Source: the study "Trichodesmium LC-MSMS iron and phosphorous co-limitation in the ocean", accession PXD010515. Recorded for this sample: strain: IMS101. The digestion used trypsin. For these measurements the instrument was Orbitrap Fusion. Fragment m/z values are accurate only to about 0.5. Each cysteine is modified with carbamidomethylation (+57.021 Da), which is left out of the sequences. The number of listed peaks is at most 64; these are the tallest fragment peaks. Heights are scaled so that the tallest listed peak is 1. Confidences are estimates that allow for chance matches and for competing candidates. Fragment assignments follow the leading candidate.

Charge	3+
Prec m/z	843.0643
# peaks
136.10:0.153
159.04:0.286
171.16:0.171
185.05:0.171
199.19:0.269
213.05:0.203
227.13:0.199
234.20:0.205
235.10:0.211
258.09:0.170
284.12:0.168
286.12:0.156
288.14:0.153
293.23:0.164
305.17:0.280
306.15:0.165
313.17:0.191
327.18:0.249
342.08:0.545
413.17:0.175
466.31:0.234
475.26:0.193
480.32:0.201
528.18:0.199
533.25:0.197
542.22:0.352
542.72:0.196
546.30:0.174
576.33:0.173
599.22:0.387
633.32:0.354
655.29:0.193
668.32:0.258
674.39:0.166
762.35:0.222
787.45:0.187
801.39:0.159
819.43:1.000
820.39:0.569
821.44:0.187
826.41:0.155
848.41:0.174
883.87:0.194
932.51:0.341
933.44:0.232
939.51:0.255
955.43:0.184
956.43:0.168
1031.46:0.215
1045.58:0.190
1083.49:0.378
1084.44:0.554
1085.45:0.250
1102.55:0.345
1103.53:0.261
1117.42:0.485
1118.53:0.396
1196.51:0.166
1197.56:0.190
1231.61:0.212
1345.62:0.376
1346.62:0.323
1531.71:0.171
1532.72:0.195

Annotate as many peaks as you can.
  288.14 y2
  546.30 y4
  674.39 y5
  787.45 y6
  1117.42 y9
  1345.62 y11
  1531.71 y12
  848.41 y13²⁺
  883.87 y14²⁺
  213.05 b2
  342.08 b3
  528.18 b4
  599.22 b5
  762.35 b6
  1084.44 y17-H2O²⁺
  1197.56 y19-H2O²⁺
  185.05 a2
  136.10 Imm-Y
  159.04 Imm-W
  1118.53 y9 iso1
  1346.62 y11 iso1
  1532.72 y12 iso1

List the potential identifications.
DPEWAYAYWDISNELKEELR [high]

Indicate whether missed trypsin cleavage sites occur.
Missed cleavage count: 1; located after K16.

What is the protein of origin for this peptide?
Rho termination factor-like (Tery_0018, Q11AD2), residues 105 to 124.

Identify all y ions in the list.
y2, y4, y5, y6, y9, y11, y12, y13 and y14.